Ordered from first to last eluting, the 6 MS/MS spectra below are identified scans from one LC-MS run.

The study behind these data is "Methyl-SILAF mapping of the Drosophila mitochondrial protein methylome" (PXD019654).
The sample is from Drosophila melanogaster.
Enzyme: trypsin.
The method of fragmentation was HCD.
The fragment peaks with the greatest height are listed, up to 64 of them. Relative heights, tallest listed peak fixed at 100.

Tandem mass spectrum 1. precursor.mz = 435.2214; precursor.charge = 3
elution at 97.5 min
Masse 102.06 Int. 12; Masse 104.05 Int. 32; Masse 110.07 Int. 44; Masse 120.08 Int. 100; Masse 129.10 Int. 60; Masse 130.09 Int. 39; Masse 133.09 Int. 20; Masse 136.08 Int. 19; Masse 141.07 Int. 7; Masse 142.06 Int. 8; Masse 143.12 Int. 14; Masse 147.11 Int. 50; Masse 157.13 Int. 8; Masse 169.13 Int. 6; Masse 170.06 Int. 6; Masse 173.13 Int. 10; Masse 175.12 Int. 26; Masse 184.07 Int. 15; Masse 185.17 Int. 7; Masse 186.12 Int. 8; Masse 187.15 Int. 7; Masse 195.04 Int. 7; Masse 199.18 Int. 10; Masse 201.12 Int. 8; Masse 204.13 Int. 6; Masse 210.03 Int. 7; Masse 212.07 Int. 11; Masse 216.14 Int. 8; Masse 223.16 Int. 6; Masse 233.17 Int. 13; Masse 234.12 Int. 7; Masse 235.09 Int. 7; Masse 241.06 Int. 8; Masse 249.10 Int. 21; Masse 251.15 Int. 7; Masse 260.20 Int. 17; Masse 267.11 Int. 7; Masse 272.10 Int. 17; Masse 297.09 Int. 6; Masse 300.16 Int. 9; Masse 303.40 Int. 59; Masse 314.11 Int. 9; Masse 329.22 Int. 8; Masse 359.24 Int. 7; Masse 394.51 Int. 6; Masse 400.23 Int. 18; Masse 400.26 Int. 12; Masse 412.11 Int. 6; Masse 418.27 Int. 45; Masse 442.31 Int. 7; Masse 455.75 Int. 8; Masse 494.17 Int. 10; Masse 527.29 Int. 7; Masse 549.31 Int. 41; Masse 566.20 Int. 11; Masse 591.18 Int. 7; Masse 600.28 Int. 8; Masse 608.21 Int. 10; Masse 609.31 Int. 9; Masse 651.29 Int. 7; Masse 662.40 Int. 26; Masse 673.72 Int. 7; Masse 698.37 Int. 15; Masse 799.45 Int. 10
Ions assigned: y1 +K at 147.11, y2 +L at 260.20, y4 +GT at 418.27, y5 +M at 549.31, y6 +I at 662.40, y7 +H at 799.45, y7(2+) at 400.23, y1-H2O at 129.10, y1-NH3 at 130.09, y4-H2O at 400.26, y4-NH3(2+) at 201.12, y8-H2O(2+) at 455.75, b2-NH3 at 212.07, int HI-CO at 223.16, int EH-H2O at 249.10, int HI at 251.15, int EH at 267.11, imm. E at 102.06, imm. M at 104.05, imm. H at 110.07, imm. F at 120.08
Best hit: NNFEHIMGTLK
Match confidence: 99%
Formula: C57H90N16O17S
Measured neutral mass: 1302.642 Da
Order not shown by the fragments: N1-E4, G8-T9

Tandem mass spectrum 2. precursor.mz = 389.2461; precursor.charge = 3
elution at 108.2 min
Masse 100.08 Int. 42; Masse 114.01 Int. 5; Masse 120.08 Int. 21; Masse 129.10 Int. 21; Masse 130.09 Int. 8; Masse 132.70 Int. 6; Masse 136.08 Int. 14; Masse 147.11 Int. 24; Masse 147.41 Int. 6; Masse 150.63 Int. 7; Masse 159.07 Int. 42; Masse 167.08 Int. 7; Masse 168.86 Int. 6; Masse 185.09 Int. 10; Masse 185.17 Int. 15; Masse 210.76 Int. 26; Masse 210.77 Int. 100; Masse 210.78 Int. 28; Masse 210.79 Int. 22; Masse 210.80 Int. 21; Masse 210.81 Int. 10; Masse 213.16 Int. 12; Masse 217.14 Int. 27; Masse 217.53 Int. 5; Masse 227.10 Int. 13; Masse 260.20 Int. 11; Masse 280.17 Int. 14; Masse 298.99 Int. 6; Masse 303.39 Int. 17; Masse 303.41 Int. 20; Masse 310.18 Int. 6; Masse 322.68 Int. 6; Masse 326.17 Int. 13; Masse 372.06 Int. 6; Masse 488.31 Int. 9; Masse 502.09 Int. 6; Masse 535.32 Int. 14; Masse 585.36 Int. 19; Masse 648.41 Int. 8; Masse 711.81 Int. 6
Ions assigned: y1 +K at 147.11, y2 +L at 260.20, y4 +EV at 488.31, y5 +P at 585.36, b2 +VL at 213.16, y1-H2O at 129.10, y1-NH3 at 130.09, a2 at 185.17
Best hit: VLPSIAPEVLK
Match confidence: 90%
Formula: C55H96N12O15
Measured neutral mass: 1164.716 Da
Order not shown by the fragments: V1-L2, P3-A6, E8-V9

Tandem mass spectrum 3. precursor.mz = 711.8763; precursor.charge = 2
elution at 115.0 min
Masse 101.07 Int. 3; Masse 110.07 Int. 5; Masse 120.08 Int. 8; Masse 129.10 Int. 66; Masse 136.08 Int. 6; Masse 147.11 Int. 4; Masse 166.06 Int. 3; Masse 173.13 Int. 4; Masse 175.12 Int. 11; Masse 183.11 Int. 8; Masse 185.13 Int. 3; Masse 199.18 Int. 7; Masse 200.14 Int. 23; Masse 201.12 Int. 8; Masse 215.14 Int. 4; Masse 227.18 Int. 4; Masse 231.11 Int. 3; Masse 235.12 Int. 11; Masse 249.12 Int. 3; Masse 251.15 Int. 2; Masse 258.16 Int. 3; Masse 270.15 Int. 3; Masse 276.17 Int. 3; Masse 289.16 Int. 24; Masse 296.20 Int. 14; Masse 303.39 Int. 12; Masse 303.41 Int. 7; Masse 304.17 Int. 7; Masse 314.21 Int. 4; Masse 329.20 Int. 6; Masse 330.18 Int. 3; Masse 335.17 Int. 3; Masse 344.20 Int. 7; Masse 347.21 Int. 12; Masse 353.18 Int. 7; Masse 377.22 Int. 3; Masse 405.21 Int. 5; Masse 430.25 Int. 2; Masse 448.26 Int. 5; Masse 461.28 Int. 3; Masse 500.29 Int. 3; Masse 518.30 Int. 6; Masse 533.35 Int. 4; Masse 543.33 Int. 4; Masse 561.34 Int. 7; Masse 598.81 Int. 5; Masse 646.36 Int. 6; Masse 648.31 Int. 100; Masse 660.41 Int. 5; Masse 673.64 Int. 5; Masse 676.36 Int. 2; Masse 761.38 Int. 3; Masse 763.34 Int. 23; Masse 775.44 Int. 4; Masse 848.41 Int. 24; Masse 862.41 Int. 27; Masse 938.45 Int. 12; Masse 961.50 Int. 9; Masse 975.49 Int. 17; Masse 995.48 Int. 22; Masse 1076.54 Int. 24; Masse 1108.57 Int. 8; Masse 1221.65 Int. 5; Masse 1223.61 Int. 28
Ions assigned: y1 +R at 175.12, y3 +GG at 289.16, y6 +PFD at 648.31, y7 +D at 763.34, y8 +V at 862.41, y9 +L at 975.49, y10 +T at 1076.54, y11 +F at 1223.61, y12(2+) +K at 676.36, b2 +AK at 200.14, b3 +F at 347.21, b4 +T at 448.26, b5 +L at 561.34, b6 +V at 660.41, b7 +D at 775.44, b2-NH3 at 183.11, b3-H2O at 329.20, b3-NH3 at 330.18, b4-H2O at 430.25, b5-H2O at 543.33, a5 at 533.35, int TL at 215.14, int FT-H2O at 231.11, int FT at 249.12, int KF at 276.17, int TLV-H2O at 296.20, int TLV at 314.21, int KFT at 377.22, int FTLV at 461.28, imm. F at 120.08
Best hit: AKFTLVDPFDGGR
Match confidence: 99%
Formula: C65H99N17O19
Measured neutral mass: 1421.738 Da
Order not shown by the fragments: P8-D10

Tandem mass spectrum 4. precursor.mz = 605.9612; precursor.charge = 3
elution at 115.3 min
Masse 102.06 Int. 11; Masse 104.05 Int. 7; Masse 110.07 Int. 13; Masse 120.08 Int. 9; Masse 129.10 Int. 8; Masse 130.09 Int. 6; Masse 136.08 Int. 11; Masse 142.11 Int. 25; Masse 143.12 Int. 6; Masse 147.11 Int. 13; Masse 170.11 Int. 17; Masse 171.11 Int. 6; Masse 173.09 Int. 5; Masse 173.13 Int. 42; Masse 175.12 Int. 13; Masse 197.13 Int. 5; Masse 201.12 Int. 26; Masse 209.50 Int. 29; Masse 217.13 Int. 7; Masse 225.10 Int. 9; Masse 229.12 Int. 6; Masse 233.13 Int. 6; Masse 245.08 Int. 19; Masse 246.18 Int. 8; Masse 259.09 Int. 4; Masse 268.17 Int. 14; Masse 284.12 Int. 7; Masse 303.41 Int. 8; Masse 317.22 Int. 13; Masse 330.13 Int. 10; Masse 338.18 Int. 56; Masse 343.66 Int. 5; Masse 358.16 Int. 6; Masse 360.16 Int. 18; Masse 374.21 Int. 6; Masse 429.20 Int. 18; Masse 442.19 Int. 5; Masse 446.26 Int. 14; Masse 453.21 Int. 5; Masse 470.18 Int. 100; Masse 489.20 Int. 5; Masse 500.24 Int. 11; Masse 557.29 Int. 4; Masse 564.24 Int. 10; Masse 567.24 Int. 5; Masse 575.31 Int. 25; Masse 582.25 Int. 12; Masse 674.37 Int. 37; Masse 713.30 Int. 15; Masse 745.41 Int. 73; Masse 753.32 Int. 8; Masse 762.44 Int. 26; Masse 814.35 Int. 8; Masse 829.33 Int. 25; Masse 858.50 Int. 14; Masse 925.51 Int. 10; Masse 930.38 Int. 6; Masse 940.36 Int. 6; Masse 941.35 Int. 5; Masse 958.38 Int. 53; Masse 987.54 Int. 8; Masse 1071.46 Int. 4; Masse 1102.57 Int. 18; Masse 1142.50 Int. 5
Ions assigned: y1 +K at 147.11, y2 +V at 246.18, y3 +A at 317.22, y4 +E at 446.26, y5 +E at 575.31, y6 +V at 674.37, y7 +A at 745.41, y8 +I at 858.50, y9 +E at 987.54, y10 +D at 1102.57, b2 +HS at 225.10, b4 +MN at 470.18, b5 +P at 567.24, b5(2+) at 284.12, b7 +FD at 829.33, b8 +E at 958.38, b9 +I at 1071.46, b10 +A at 1142.50, y1-H2O at 129.10, y1-NH3 at 130.09, y5-H2O at 557.29, b8-H2O at 940.36, b8-NH3 at 941.35, a4 at 442.19, a8 at 930.38, int AV-CO at 143.12, int AV at 171.11, int VE-CO at 201.12, int VE at 229.12, int DE at 245.08, int EE at 259.09, int EEA at 330.13, int DEI at 358.16, int PFD at 360.16, int DEIA at 429.20, int PFDE at 489.20, imm. E at 102.06, imm. M at 104.05, imm. H at 110.07, imm. F at 120.08
Best hit: HSMNPFDEIAVEEAVK
Match confidence: 99%
Formula: C79H122N20O27S
Measured neutral mass: 1814.862 Da
Order not shown by the fragments: H1-S2, M3-N4

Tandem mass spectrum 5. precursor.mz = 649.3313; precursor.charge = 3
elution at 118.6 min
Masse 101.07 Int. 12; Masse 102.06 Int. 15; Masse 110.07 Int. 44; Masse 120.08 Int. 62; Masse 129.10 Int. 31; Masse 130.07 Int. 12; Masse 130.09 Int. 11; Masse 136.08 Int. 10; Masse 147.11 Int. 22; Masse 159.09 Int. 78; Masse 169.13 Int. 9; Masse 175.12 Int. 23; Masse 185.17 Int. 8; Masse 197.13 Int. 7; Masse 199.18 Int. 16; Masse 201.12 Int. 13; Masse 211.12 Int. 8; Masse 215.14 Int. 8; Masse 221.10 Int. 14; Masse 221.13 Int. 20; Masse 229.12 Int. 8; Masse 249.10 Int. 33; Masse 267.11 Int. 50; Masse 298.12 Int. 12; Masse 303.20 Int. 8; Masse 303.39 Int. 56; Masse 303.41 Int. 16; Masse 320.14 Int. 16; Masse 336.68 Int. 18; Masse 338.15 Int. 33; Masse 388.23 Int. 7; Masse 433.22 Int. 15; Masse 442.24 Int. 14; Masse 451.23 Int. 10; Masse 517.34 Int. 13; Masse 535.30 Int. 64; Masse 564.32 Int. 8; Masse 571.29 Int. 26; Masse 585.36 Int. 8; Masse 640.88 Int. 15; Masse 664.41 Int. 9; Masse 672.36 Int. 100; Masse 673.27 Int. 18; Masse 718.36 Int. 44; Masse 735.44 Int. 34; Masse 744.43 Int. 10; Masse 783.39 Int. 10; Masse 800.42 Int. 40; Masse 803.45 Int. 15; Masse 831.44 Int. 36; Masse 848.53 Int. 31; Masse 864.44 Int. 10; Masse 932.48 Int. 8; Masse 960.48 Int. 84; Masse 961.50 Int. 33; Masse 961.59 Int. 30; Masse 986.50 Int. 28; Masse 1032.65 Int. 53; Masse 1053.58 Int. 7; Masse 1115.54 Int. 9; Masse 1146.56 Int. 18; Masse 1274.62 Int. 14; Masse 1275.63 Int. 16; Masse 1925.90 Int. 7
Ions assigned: y1 +R at 175.12, y3 +NV at 388.23, y4 +F at 535.30, y5 +H at 672.36, y5(2+) at 336.68, y6 +Q at 800.42, y7 +W at 986.50, y8 +E at 1115.54, b4 at 442.24, b5 +E at 571.29, b6 +F at 718.36, b7 +L at 831.44, b8 +E at 960.48, b9 +W at 1146.56, b10 +Q at 1274.62, y6-NH3 at 783.39, b2-NH3 at 211.12, a7 at 803.45, a8 at 932.48, imm. Q at 101.07, imm. E at 102.06, imm. H at 110.07, imm. F at 120.08, imm. W at 159.09, b10 M+1 at 1275.63
Best hit: ARVDEFLEWQHFNVR
Match confidence: 99%
Formula: C89H128N26O24
Measured neutral mass: 1944.972 Da
Order not shown by the fragments: A1-D4, N13-V14
Another precursor seems to contribute: EHALLAFTLGVK, charge 2, m/z 649.88; its peaks: y1 at 147.11, b2 at 267.11, y3 at 303.20, b3 at 338.15, b4 at 451.23, y5 at 517.34, b5 at 564.32, y6 at 664.41, y7 at 735.44, y8 at 848.53, y10 at 1032.65, b10 at 1053.58

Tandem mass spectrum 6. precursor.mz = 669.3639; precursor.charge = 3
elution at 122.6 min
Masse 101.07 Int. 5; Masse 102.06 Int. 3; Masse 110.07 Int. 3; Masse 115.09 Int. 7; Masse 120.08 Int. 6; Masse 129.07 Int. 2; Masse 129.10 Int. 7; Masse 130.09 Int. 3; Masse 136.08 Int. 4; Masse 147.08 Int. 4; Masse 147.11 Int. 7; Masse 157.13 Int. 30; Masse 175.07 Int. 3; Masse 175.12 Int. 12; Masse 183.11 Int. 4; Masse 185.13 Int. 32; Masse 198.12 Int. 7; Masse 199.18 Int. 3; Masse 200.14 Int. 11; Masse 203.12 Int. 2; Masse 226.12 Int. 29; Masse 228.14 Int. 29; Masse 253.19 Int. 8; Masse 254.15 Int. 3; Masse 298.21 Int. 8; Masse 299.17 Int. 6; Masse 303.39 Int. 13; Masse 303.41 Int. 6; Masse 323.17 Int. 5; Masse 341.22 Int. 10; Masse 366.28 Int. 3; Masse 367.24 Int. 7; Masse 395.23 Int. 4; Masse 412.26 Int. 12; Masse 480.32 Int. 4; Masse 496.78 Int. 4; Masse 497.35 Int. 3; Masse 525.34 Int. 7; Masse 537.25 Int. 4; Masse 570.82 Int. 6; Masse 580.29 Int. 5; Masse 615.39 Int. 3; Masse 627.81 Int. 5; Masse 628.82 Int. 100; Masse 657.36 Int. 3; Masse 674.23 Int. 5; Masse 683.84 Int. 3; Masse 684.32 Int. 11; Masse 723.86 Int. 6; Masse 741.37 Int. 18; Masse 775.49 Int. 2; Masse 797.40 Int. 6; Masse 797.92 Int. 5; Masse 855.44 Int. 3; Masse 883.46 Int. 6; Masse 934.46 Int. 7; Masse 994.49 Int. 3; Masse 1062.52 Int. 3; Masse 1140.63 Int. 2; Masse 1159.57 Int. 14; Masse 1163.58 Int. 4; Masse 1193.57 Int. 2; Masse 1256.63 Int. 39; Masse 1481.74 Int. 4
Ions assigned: y1 +R at 175.12, y4 +TTC(cam) at 537.25, y5 +F at 684.32, y6 +L at 797.40, y7 +H at 934.46, y8 +Q at 1062.52, y9 +P at 1159.57, y9(2+) at 580.29, y10 +P at 1256.63, y10(2+) at 628.82, y12 +PQ at 1481.74, y12(2+) at 741.37, y13(2+) +L at 797.92, b2 +AL at 185.13, b3 +L at 298.21, b4 +N at 412.26, b5 +L at 525.34, y11-H2O(2+) at 683.84, b4-NH3 at 395.23, a2 at 157.13, a5 at 497.35, int PQ-CO at 198.12, int LN-CO at 200.14, int PQ at 226.12, int LN at 228.14, int PQP at 323.17, int LLN at 341.22, imm. Q at 101.07, imm. H at 110.07, imm. F at 120.08
Best hit: ALLNLPQPPQHLFTTC(cam)R
Match confidence: 99%
Formula: C90H144N26O24S
Measured neutral mass: 2005.070 Da
Order not shown by the fragments: A1-L2, P6-Q7, T14-C16